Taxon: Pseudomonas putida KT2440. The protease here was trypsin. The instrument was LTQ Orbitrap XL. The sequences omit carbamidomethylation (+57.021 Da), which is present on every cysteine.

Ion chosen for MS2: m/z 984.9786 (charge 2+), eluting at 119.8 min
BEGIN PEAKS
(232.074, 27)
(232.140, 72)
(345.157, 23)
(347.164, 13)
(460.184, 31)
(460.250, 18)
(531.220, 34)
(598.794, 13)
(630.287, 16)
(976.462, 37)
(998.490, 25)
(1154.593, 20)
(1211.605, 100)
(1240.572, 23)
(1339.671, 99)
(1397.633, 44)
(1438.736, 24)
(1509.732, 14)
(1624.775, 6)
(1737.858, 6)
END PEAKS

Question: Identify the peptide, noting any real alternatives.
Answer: CALDAVQGGVNSSHIIDGR [99%]

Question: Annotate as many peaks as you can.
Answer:
ion	m/z
b2	232.074
y2	232.140
b3	345.157
y3	347.164
b4	460.184
y4	460.250
b5	531.220
b6	630.287
prec-17^2	976.462
y9	998.490
y11	1154.593
y12	1211.605
y13	1339.671
y14	1438.736
b15	1509.732
y16	1624.775
y17	1737.858

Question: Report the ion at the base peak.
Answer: The signal at m/z 1211.605 corresponds to y12, namely the last 12 residues (GGVNSSHIIDGR), charge 1+.

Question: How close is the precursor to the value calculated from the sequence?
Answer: That is an error of -2.9 ppm, since the calculated m/z is 984.9814.